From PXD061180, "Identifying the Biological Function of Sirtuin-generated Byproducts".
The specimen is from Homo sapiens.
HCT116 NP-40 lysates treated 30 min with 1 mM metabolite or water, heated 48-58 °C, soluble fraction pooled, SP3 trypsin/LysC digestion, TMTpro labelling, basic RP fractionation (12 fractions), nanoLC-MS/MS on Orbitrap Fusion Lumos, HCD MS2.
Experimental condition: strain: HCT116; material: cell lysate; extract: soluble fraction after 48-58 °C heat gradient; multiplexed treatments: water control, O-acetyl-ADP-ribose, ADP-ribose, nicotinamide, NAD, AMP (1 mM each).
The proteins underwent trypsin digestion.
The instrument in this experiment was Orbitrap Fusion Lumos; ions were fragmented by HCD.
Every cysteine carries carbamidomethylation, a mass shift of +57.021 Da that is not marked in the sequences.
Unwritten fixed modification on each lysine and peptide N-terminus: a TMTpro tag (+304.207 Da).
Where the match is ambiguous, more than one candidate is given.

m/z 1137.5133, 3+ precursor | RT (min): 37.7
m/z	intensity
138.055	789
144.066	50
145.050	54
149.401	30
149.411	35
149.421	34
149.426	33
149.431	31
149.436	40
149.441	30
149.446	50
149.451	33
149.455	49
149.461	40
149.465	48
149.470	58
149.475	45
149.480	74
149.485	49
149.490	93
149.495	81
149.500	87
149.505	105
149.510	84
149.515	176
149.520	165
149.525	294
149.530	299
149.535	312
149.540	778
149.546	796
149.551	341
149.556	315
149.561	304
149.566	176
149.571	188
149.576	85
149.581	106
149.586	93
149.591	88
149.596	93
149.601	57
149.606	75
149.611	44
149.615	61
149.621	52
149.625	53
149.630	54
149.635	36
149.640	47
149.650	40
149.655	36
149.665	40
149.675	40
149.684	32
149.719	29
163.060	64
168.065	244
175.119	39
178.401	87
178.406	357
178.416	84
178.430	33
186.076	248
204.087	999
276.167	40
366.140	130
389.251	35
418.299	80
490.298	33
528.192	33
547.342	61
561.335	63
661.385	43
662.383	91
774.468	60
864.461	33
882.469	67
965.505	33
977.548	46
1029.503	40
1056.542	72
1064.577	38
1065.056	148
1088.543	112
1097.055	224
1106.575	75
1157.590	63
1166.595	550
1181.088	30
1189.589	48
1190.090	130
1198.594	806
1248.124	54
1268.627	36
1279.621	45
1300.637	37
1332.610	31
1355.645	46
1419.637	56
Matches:
1. LEN[Glycan:HexNAc2Hex5]LSSSEM[Oxidation]GYTATLTR as its M+1 isotope 90%
Calculated monoisotopic mass: 3408.5184 Da
Matched intensity: 34%
Backbone bonds with an ion: 13 of 16
From protein: Lysosomal alpha-glucosidase (GAA, P10253)
Location: 138-154
Taxon: Homo sapiens
Labelled peaks: 138.06 HexNAc fragment oxonium, 144.07 HexNAc fragment oxonium, 168.07 HexNAc-2H2O oxonium, 175.12 y1, 186.08 HexNAc-H2O oxonium, 204.09 HexNAc oxonium, 276.17 y2, 366.14 HexHexNAc oxonium, 389.25 y3, 418.30 b1, 490.30 y4, 528.19 Hex2HexNAc oxonium, 547.34 b2, 561.34 y5, 661.39 b3, 662.38 y6, 774.47 b4, 864.46 y8-H2O, 882.47 y8, 965.51 y9-CH4SO, 1029.50 y9, 1097.06 Y0++, 1198.59 Y1++, 1332.61 y12, 1355.65 y13-CH4SO, 1419.64 y13